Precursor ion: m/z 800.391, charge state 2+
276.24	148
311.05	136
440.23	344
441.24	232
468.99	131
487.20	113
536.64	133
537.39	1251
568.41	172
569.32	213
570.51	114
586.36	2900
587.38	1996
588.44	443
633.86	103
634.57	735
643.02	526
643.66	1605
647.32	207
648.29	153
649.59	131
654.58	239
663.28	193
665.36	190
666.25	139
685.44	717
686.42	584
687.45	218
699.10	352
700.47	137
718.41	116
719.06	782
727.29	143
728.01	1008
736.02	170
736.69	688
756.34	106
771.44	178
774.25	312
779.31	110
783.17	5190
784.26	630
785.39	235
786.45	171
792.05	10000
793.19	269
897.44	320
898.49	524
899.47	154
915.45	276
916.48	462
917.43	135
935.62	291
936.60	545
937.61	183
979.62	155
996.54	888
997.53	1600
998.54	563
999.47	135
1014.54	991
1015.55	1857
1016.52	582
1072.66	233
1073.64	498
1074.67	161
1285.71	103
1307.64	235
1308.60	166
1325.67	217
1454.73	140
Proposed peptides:
1. EGEPDHHIVPNVEK	0.99
Monoisotopic mass: 1598.7689 Da; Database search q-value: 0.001; Protein: PDZ domain-containing protein 8 (Pdzd8, B9EJ80); Location: 791-804; Measured neutral mass: 1598.767 Da; Residues the ladder does not order: E1-E3, P4-D5, H7-I8, P10-K14
Peak identities:
mz,ion
586.36,y5
685.44,y6
935.62,y8
1072.66,y9
643.02,y11 2+
915.45,b8
1014.54,b9
569.32,y5-NH3
647.32,b6-H2O
897.44,b8-H2O
996.54,b9-H2O
997.53,b9-NH3
1307.64,b12-NH3
998.54,b9-NH3 M+1
1308.60,b12-NH3 M+1

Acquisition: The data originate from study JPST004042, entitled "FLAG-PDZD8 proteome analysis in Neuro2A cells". Source species: Mus musculus. Proteins were subjected to digestion with trypsin. Source instrument: LTQ Orbitrap. Expect fragment mass errors of up to 0.5 m/z.